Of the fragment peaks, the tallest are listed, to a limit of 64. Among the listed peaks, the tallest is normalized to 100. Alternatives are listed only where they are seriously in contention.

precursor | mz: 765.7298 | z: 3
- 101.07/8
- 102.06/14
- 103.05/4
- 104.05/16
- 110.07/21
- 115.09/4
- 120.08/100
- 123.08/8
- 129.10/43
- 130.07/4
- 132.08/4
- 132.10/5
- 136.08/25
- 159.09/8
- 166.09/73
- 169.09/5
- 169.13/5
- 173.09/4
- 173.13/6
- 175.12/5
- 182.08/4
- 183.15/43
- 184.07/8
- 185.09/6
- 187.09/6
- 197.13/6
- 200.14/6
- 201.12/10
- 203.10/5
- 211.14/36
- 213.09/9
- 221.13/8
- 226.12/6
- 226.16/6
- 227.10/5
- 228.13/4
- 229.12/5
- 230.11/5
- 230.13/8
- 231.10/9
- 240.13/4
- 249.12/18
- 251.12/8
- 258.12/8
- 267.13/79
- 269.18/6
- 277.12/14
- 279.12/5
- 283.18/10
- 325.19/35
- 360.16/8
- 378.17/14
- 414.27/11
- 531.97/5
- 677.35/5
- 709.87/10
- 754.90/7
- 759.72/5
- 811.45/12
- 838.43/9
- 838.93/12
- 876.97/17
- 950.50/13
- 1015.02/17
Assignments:
y1+ +F: 166.09
y2+ +T: 267.13
b2+ +PL: 211.14
b3+ +N: 325.19
b13++: 754.90
b14++ +I: 811.45
b15++ +M: 876.97
b16++ +F: 950.50
b17++ +E: 1015.02
y2-H2O+: 249.12
y3-H2O+: 378.17
a2+: 183.15
p-H2O+++: 759.72
KA internal: 200.14
ET-CO internal: 203.10
ET-H2O internal: 213.09
PK internal: 226.16
LN internal: 228.13
TQ internal: 230.11
ET internal: 231.10
MF-CO internal: 251.12
FE internal: 277.12
MF internal: 279.12
imm. Q: 101.07
imm. E: 102.06
imm. M: 104.05
imm. F: 120.08
Best hit: PLNPKANREKMTQIMFETF - fairly high, 90%
PTMs: none
Elemental formula: C102H163N27O29S2
Calculated mass: 2294.1551 Da
Explained intensity: 65%
Measured neutral mass: 2294.168 Da
Stretches of unproven order: P1-L2, P4-Q13

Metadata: Origin (species): Mus musculus. Sample conditions: material: brain; strain: C57BL/KS; genotype: Lepr db/+; health: lean control; time: age 15 weeks. Prep note: protease digestion skipped. Fragmentation type: HCD.